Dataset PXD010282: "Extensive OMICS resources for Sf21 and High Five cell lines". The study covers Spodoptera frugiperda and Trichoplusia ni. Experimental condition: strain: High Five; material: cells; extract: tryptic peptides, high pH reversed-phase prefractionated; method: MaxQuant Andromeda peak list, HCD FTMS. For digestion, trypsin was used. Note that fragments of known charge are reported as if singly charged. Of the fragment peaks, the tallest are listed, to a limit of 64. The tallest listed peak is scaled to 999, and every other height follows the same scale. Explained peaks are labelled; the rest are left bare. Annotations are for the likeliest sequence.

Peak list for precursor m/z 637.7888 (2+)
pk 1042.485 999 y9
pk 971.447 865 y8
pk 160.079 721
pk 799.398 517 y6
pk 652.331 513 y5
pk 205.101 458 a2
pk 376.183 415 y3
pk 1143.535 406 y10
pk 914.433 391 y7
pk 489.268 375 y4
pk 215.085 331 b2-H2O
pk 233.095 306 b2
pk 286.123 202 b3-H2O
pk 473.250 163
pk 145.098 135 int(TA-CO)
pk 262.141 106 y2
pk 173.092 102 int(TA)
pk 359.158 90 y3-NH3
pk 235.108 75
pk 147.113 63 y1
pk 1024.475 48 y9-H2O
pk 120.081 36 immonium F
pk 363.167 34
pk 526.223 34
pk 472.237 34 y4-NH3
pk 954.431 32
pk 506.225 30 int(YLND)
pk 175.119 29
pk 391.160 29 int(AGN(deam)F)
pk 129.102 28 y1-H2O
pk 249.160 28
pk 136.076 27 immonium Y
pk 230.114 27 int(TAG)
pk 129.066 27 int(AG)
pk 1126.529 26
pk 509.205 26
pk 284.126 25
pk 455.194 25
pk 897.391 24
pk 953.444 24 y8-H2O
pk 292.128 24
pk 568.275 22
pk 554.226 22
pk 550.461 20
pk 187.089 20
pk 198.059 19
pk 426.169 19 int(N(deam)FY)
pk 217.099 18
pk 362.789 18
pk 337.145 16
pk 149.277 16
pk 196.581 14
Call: MTAGN(deam)FYLNDK
Confidence: 0.70
Not ruled out: MTAGN(deam)FYINDK (confidence 0.30)
The I/L forms fit the peaks equally well.